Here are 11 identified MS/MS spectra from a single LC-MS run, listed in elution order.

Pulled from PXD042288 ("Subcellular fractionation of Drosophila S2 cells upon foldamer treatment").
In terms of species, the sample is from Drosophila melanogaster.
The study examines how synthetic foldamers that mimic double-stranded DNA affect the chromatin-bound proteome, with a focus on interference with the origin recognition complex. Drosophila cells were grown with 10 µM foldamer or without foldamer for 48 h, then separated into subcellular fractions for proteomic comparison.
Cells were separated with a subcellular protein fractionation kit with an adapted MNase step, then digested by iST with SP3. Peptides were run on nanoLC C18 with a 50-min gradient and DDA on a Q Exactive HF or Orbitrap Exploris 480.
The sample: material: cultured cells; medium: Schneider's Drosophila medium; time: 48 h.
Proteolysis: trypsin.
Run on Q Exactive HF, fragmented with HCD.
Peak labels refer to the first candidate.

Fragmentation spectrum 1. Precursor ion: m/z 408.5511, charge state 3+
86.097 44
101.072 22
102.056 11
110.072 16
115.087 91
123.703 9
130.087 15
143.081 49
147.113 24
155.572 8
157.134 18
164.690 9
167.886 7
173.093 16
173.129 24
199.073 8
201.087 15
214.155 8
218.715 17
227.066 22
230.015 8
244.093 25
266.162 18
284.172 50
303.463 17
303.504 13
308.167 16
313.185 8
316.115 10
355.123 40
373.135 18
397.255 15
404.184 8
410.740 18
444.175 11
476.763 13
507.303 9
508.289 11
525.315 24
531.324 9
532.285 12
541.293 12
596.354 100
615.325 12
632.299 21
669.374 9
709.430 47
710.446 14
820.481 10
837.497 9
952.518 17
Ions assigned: 147.113 y1, 284.172 y2, 397.255 y3, 525.315 y4, 596.354 y5, 709.430 y6, 837.497 y7, 952.518 y8, 476.763 y8++, 541.293 y9++, 143.081 b2, 130.087 y1-NH3, 266.162 y2-H2O, 507.303 y4-H2O, 508.289 y4-NH3, 820.481 y7-NH3, 410.740 y7-NH3++, 532.285 y9-H2O++, 115.087 a2, 173.093 int AE-CO, 201.087 int AE, 244.093 int DQ, 316.115 int AED, 355.123 int EDQ-H2O, 373.135 int EDQ, 444.175 int AEDQ, 86.097 immonium L/I, 101.072 immonium Q, 102.056 immonium E, 110.072 immonium H
Assignment: AAEDQLAQIHK, confident, 99%
Modifications: none
Calculated monoisotopic mass: 1222.6306 Da
Bonds covered: 9 of 10
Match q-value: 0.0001
Organism: Drosophila melanogaster
Order taken from the database: none

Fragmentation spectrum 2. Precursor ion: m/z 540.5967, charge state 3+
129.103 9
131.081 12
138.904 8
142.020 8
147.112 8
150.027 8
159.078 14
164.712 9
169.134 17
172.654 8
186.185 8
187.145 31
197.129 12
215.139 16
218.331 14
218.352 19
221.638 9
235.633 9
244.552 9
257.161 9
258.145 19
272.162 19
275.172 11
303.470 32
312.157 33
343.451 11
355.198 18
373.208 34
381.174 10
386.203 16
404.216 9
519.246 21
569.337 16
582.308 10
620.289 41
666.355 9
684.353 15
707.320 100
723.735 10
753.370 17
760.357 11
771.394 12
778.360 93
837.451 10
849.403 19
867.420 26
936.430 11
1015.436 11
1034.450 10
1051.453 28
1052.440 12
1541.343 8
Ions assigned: 147.112 y1, 275.172 y2, 404.216 y3, 519.246 y4, 620.289 y5, 707.320 y6, 778.360 y7, 849.403 y8, 936.430 y9, 1051.453 y10, 159.078 b2, 272.162 b3, 373.208 b4, 569.337 b6, 684.353 b7, 771.394 b8, 129.103 y1-H2O, 257.161 y2-H2O, 258.145 y2-NH3, 386.203 y3-H2O, 760.357 y7-H2O, 381.174 y7-NH3++, 355.198 b4-H2O, 666.355 b7-H2O, 753.370 b8-H2O, 131.081 a2, 169.134 int PV-CO, 187.145 int LT-CO, 197.129 int PV, 215.139 int LT, 312.157 int PVD
Assignment: TGLTPVDSAASTDEQK, confident, 99%
Modifications: none
Calculated monoisotopic mass: 1618.7686 Da
Bonds covered: 13 of 15
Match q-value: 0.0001
Organism: Drosophila melanogaster
Order taken from the database: T1-G2, P5-V6

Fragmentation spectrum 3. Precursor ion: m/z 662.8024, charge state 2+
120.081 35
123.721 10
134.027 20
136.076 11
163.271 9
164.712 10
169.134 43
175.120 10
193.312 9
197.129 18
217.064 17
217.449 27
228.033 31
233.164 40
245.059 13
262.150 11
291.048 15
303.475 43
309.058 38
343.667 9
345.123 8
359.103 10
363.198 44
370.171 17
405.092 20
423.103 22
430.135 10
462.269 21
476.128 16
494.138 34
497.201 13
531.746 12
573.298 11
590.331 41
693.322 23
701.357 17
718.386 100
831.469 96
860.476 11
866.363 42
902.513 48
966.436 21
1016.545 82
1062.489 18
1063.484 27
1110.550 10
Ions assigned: 175.120 y1, 262.150 y2, 363.198 y3, 462.269 y4, 590.331 y5, 718.386 y6, 831.469 y7, 902.513 y8, 1016.545 y9, 309.058 b2, 423.103 b3, 494.138 b4, 573.298 y5-NH3, 701.357 y6-NH3, 245.059 b2-CH4SO, 291.048 b2-H2O, 359.103 b3-CH4SO, 405.092 b3-H2O, 476.128 b4-H2O, 134.027 a1
Assignment: C[+58.0055]M[+15.9949]NALQQVTSR, probable, 90%

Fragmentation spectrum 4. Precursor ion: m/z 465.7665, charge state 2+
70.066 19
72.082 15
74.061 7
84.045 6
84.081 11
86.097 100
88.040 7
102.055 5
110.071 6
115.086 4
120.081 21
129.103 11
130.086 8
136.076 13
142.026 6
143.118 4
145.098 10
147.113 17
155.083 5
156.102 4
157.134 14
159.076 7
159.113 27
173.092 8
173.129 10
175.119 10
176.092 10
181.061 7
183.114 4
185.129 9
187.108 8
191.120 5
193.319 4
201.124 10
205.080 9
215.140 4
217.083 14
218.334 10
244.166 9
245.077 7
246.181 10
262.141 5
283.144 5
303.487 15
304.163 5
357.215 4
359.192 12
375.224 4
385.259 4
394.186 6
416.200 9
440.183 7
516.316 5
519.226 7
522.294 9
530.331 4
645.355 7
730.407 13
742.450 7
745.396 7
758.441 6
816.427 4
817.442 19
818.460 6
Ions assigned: 175.119 y1, 304.163 y2, 516.316 y4, 645.355 y5, 758.441 y6, 173.092 b2, 155.083 b2-H2O, 74.061 a1, 145.098 a2, 72.082 immonium V, 84.045 immonium E-H2O, 86.097 immonium L/I, 102.055 immonium E
Assignment: TALELVER, probable, 85% or something else, unlikely, 15%
Modifications: none
Calculated monoisotopic mass: 929.5182 Da
Bonds covered: 5 of 7
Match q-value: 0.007
Organism: Drosophila melanogaster
Order taken from the database: T1-A2, L5-V6

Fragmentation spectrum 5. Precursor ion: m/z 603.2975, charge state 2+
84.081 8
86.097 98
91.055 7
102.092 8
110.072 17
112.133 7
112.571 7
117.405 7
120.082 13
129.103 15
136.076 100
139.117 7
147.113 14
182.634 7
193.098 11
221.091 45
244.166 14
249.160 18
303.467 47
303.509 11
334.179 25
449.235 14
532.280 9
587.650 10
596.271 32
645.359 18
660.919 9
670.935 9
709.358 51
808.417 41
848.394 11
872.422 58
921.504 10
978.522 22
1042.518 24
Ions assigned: 147.113 y1, 449.235 y4, 596.271 y5, 709.358 y6, 872.422 y7, 1042.518 y9, 221.091 b2, 334.179 b3, 129.103 y1-H2O, 645.359 y6-CH4SO, 808.417 y7-CH4SO, 921.504 y8-CH4SO, 978.522 y9-CH4SO, 193.098 a2, 84.081 immonium K-NH3, 86.097 immonium L/I, 136.076 immonium Y
Assignment: YGLYLM[+15.9949]NTSK, confident, 99%
Modifications: oxidation on M6
Calculated monoisotopic mass: 1204.5798 Da
Bonds covered: 7 of 9
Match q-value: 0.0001
Organism: Drosophila melanogaster
Order taken from the database: N7-S9

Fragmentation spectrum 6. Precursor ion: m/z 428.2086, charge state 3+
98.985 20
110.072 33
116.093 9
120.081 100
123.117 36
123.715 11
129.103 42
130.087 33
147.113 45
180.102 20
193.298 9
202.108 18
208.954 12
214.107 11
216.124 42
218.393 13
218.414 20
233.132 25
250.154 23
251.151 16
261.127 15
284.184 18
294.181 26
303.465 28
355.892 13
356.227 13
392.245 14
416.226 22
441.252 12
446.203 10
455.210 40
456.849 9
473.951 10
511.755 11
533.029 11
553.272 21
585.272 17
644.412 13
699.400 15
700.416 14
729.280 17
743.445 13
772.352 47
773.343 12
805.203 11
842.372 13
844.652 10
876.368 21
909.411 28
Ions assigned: 147.113 y1, 294.181 y2, 441.252 y3, 772.352 y6, 909.411 y7, 455.210 y7++, 511.755 y8++, 585.272 y9++, 261.127 b2, 842.372 b7, 129.103 y1-H2O, 130.087 y1-NH3, 553.272 y4-NH3, 446.203 y7-H2O++, 233.132 a2, 251.151 int LH, 110.072 immonium H, 120.081 immonium F
Assignment: IM[+15.9949]LHSDEFFK, confident, 99%
Modifications: oxidation on M2
Calculated monoisotopic mass: 1281.6064 Da
Bonds covered: 7 of 9
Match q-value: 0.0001
Organism: Drosophila melanogaster
Order taken from the database: S5-E7

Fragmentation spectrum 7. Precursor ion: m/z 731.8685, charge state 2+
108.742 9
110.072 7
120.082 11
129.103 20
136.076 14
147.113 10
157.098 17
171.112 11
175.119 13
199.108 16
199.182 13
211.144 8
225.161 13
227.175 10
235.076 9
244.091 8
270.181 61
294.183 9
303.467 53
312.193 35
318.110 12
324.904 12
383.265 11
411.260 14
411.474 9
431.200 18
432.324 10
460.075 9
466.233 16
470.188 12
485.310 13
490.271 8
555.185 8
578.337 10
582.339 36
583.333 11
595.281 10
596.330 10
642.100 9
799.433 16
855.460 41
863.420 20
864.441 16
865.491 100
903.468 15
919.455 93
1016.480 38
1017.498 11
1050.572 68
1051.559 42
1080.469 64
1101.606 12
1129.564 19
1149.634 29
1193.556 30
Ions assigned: 147.113 y1, 466.233 y4, 595.281 y5, 919.455 y8, 1080.469 y9, 1193.556 y10, 157.098 b2, 270.181 b3, 383.265 b4, 855.460 y8-CH4SO, 129.103 a2
Assignment: GVLLC[+58.0055]PNLETAM[+15.9949]K, probable, 90%
Organism: Drosophila melanogaster

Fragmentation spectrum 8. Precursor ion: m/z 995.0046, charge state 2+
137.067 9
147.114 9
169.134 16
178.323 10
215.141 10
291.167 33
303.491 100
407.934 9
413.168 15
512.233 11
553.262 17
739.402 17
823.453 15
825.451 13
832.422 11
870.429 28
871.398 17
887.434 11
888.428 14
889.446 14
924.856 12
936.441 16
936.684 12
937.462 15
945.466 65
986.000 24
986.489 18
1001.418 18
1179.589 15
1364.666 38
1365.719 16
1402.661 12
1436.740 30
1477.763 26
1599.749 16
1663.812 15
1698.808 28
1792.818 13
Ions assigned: 147.114 y1, 291.167 y3, 553.262 y5, 937.462 y8, 1364.666 y12, 1477.763 y13, 1663.812 y15, 832.422 y15++, 945.466 y17++, 512.233 b5, 1436.740 b13, 1698.808 b15, 888.428 y16-NH3++, 169.134 a2, 986.000 prec-H2O++, 986.489 prec-NH3++, 413.168 int PEGE
Assignment: VPEGELGEQLRLDFDSGK, probable, 90%
Modifications: none
Calculated monoisotopic mass: 1987.9851 Da
Bonds covered: 8 of 17
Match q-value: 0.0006
Organism: Drosophila melanogaster
Order taken from the database: P2-E3, G4-E5, G7-L10, R11-D13, F14-D15, S16-G17

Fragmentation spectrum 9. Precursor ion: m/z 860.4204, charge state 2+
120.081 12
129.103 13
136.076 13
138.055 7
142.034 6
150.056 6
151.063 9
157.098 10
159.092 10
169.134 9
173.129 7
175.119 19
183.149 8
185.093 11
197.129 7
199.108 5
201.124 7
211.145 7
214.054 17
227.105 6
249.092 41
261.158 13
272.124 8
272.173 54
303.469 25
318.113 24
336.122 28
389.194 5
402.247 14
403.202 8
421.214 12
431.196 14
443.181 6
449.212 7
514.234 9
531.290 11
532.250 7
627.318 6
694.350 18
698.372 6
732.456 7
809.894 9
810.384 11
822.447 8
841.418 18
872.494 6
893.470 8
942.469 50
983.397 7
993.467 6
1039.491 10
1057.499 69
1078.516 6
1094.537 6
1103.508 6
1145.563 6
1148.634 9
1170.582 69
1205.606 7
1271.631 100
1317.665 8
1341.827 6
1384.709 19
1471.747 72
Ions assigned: 175.119 y1, 402.247 y3, 531.290 y4, 694.350 y5, 841.418 y6, 942.469 y7, 1057.499 y8, 1170.582 y9, 1271.631 y10, 1384.709 y11, 1471.747 y12, 809.894 y13++, 249.092 b2, 336.122 b3, 449.212 b4, 1039.491 y8-H2O, 627.318 y10-H2O++, 185.093 b2-CH4SO, 272.124 b3-CH4SO, 318.113 b3-H2O, 431.196 b4-H2O, 532.250 b5-H2O, 421.214 a4, 173.129 int SL-CO, 201.124 int SL, 120.081 immonium F, 136.076 immonium Y
Assignment: TM[+15.9949]SLTLDTFYENLR, confident, 99%
Modifications: oxidation on M2
Calculated monoisotopic mass: 1718.8185 Da
Bonds covered: 12 of 13
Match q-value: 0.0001
Order taken from the database: N12-L13

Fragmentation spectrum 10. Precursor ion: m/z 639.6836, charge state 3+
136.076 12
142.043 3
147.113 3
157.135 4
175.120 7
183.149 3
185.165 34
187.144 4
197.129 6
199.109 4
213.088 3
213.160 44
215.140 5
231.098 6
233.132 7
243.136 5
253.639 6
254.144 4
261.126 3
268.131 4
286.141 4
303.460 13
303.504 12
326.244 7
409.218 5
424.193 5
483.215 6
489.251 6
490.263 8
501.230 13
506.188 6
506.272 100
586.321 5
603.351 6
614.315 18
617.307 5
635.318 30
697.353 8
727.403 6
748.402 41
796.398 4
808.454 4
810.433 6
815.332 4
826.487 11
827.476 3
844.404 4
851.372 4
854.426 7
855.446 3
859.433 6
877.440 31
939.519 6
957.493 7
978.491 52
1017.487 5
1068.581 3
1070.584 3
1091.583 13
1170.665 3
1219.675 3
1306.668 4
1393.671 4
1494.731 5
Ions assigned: 175.120 y1, 409.218 y3, 506.272 y4, 253.639 y4++, 635.318 y5, 748.402 y6, 877.440 y7, 978.491 y8, 1091.583 y9, 1306.668 y11, 697.353 y12++, 1494.731 y13, 796.398 y14++, 213.160 b2, 326.244 b3, 489.251 y4-NH3, 617.307 y5-H2O, 859.433 y7-H2O, 808.454 b8-H2O, 185.165 a2, 187.144 int IT-CO, 197.129 int IT-H2O, 199.109 int PT, 213.088 int TE-H2O, 215.140 int IT, 231.098 int TE, 243.136 int EL, 268.131 int PTS-H2O, 286.141 int PTS, 501.230 int PTSSQ, 614.315 int PTSSQI
Assignment: LVLPTSSQITELEPSFR, confident, 99%
Modifications: none
Calculated monoisotopic mass: 1916.0255 Da
Bonds covered: 13 of 16
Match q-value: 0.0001
Organism: Drosophila melanogaster
Order taken from the database: L1-V2, S7-Q8, S15-F16

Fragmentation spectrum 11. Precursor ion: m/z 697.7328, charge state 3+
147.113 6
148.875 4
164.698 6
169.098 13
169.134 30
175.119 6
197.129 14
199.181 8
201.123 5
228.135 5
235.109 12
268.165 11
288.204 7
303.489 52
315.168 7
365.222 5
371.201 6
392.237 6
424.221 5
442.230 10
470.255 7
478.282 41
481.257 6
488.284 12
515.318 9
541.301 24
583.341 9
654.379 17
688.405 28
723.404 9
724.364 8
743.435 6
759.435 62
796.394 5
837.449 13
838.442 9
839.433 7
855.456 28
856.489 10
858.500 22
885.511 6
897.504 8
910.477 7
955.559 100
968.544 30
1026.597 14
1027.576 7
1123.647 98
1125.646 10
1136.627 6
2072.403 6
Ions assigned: 175.119 y1, 288.204 y2, 488.284 y4, 688.405 y6, 759.435 y7, 858.500 y8, 955.559 y9, 478.282 y9++, 1026.597 y10, 1123.647 y11, 169.098 b2, 442.230 b5, 541.301 b6, 654.379 b7, 855.456 b9, 968.544 b10, 1136.627 b12, 424.221 b5-H2O, 723.404 b8-H2O, 837.449 b9-H2O, 838.442 b9-NH3, 228.135 a3, 169.134 int PV-CO, 197.129 int PV, 201.123 int IS, 268.165 int APV, 315.168 int ISN, 365.222 int PAPV
Assignment: APSSVVISNIPAPVASLAELR, confident, 99%
Modifications: none
Calculated monoisotopic mass: 2090.1736 Da
Bonds covered: 14 of 20
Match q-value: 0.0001
Order taken from the database: A1-P2, S3-V5, S8-N9, S16-L17, A18-E19